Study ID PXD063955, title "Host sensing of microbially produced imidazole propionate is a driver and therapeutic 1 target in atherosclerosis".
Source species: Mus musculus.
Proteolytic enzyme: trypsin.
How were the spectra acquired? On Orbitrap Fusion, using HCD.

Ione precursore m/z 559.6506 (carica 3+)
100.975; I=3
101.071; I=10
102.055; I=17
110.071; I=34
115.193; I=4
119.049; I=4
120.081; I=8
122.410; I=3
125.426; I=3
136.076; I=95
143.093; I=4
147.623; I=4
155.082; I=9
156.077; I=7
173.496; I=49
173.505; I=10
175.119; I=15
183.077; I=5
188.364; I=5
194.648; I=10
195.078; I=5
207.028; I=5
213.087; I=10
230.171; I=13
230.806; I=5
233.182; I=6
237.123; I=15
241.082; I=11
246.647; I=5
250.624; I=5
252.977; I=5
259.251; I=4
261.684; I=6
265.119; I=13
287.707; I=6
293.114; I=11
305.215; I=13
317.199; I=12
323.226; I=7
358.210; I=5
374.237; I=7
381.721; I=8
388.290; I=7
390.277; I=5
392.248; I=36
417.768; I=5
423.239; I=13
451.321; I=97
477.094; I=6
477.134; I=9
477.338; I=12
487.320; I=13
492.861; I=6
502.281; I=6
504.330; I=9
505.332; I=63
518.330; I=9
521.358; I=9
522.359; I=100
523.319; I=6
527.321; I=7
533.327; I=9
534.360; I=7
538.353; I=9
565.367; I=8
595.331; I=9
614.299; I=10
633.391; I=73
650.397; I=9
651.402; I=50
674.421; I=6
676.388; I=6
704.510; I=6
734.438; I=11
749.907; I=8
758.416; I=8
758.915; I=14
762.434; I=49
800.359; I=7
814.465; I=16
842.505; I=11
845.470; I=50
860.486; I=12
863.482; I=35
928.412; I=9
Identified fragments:
- y1 +K(+304.21), 451.321
- y2 +A, 522.359
- y2^2, 261.684
- y3 +E, 651.402
- y4 +Y, 814.465
- b1 +(+304.21)-S, 392.248
- b2 +L, 505.332
- b3 +Q, 633.391
- b4 +E, 762.434
- b5 +T, 863.482
- y3-H2O^2, 317.199
- b2-H2O, 487.320
- b5-H2O, 845.470
- a2, 477.338
- a4, 734.438
- internal-TY-CO, 237.123
- internal-TY, 265.119
- internal-YE, 293.114
- imm. Q, 101.071
- imm. E, 102.055
- imm. Y, 136.076
- tag ion, 305.215
Peptide: (+304.21)-SLQETYEAK(+304.21) [0.99]
Modifications: a TMTpro tag on the N-terminus and a TMTpro tag on K9
Theoretical neutral mass: 1675.9278 Da
Error: +1.3 ppm
Cleavages seen: 8 of 8
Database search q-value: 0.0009
Specificity: one end was not made by the enzyme
Residues the ladder does not order: none